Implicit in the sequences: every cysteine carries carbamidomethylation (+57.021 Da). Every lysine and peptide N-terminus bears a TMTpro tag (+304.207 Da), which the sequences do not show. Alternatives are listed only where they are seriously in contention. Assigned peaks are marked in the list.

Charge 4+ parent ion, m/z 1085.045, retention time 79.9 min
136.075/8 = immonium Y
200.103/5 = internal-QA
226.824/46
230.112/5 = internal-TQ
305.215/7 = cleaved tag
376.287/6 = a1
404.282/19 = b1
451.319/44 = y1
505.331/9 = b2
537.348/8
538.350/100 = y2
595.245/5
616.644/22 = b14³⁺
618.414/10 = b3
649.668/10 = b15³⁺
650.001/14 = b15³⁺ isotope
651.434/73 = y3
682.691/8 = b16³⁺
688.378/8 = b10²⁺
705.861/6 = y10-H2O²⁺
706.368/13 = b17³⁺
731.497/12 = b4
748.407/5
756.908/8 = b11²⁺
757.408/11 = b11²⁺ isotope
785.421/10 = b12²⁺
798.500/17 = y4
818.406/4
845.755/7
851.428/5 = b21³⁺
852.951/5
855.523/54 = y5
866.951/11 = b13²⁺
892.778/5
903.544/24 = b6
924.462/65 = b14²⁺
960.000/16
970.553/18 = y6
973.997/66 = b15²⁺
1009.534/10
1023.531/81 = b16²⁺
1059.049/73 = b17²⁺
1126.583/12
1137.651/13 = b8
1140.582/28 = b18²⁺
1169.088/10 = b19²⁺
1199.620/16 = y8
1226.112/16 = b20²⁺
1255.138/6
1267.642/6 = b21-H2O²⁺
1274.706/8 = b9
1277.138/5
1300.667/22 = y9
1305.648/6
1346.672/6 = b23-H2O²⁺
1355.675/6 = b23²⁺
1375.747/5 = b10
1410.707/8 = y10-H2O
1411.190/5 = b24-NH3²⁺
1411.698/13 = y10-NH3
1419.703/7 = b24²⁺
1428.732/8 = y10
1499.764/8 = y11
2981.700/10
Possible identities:
1) VTLLGDYAHTHGYDVVAYGNTGTQAQTDNDGFLSK [99%]
Modified residues: only the fixed ones | Molecular formula: C179[13C]14H292N46[15N]4O63 | Bond coverage: 30 of 34 | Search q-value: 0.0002 | Observed mass: 4336.151 Da

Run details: The enzyme used for digestion was trypsin. Recorded on Orbitrap Fusion Lumos.